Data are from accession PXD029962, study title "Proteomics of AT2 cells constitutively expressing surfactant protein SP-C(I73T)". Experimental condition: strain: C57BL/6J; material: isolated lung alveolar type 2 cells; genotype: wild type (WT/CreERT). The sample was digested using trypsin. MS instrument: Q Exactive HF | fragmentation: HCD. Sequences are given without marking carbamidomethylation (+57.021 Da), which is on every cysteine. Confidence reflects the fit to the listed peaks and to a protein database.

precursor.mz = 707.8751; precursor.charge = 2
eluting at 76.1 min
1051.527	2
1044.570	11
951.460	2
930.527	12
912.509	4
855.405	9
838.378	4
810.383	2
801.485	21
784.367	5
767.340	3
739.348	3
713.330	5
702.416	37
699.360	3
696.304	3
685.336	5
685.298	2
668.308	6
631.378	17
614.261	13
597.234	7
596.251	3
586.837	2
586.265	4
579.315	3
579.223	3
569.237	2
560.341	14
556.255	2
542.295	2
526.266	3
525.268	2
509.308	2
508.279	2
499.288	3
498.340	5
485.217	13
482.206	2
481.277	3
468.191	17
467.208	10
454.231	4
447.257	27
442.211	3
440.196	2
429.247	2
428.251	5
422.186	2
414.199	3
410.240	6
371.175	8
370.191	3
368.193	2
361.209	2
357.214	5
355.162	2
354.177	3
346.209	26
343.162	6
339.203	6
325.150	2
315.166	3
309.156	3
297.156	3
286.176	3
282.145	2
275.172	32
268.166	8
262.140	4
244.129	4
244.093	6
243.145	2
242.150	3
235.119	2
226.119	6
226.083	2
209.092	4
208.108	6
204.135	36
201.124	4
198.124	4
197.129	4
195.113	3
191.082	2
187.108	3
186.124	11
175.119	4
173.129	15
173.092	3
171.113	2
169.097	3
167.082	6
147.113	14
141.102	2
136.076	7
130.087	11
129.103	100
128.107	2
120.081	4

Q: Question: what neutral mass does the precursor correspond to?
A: 1413.736 Da, calculated as (m/z − 1.00728) × 2.

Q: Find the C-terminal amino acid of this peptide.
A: K, lysine.

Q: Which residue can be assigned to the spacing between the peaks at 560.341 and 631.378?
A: Gap: 71.037 | Match: alanine (A) | Residue mass: 71.037

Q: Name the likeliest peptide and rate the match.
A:
1. [Gln->pyro-Glu]-QMKNEVAALTAAGK [high, 99%]

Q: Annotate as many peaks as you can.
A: y1-H2O+ 129.10, y8+ 702.42, y2+ 204.14, y3+ 275.17, y5+ 447.26, y4+ 346.21, y9+ 801.49, y7+ 631.38, b4-NH3+ 468.19, y6+ 560.34, y1+ 147.11, b4+ 485.22, b5+ 614.26, y10+ 930.53, y1-NH3+ 130.09, y11+ 1044.57, y2-H2O+ 186.12, b4-H2O+ 467.21, b8+ 855.41, b3+ 371.18, internal ALT-H2O 268.17, b5-NH3+ 597.23, internal NE 244.09, internal TAA-H2O 226.12, internal NEV 343.16, b6+ 713.33, internal AALT 357.21, a6+ 685.34, b7+ 784.37, b8-NH3+ 838.38, a5+ 586.27, y10-H2O+ 912.51, internal TAA 244.13, b6-NH3+ 696.30, internal NEVA 414.20, internal ALT 286.18, internal VAA 242.15, parent-NH3++ 699.36, y2-NH3+ 187.11, b7-NH3+ 767.34, internal TA 173.09, b10-H2O++ 526.27, b5-H2O+ 596.25, internal NE-H2O 226.08, b10-H2O+ 1051.53, internal KN 243.15, internal VA 171.11, y5-H2O+ 429.25, internal NEV-H2O 325.15, b9-NH3+ 951.46, y12++ 586.84

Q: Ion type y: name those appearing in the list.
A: y1, y2, y3, y4, y5, y6, y7, y8, y9, y10, y11 and y12.

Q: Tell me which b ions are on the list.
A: b3, b4, b5, b6, b7 and b8.